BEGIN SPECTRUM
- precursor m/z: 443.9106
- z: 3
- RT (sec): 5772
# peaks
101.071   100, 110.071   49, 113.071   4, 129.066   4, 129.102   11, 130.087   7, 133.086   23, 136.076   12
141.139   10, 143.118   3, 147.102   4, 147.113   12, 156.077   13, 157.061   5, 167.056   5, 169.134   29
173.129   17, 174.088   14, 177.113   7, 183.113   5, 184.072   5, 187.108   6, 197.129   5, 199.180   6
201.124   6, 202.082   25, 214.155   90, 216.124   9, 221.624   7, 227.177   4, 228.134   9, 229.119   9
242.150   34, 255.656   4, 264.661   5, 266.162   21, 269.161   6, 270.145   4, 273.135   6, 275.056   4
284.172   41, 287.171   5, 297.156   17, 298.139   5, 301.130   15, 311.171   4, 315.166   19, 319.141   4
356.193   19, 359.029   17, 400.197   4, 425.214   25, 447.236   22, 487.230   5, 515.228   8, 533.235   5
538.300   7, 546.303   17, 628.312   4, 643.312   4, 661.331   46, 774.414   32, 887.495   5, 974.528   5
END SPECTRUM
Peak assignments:
a1 101.07
a2 214.16
H immonium 110.07
y5 661.33
y2 284.17
b2 242.15
y6 774.41
int(NS) 202.08
b4-H2O 425.21
y3 447.24
y2-H2O 266.16
b3 356.19
int(LNS) 315.17
int(LNS-H2O) 297.16
y4 546.30
int(SI-CO) 173.13
int(YH) 301.13
int(NS-CO) 174.09
Y immonium 136.08
y1 147.11
y1-H2O 129.10
int(LN) 228.13
int(ID) 229.12
int(DVYH) 515.23
b5-H2O 538.30
y1-NH3 130.09
int(SI) 201.12
int(YH-CO) 273.14
int(II-CO) 199.18
int(NS-H2O) 184.07
int(SI-H2O) 183.11
y7 887.50
y8 974.53
int(II) 227.18
int(VYH) 400.20
b1 129.07
Best hit: (cam)-ALNSIIDVYHK
Conf.: 85%
Alternative assignments: something else, 15%
Modified residues: carbamidomethylation on the N-terminus; Elemental formula: C60H96N16O18; Error: +0.8 ppm; Matched intensity: 78%; Bonds covered: 10 of 10; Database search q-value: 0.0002; Source protein: Protein S100-A8 (S100A8, P05109); Residues the ladder does not order: none

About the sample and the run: The sample comes from Homo sapiens. The sample: material: skin stratum corneum (tape strip); clinical group: actinic keratosis lesion. Proteins were subjected to digestion with trypsin. The instrument was Q Exactive, and the fragmentation method was HCD.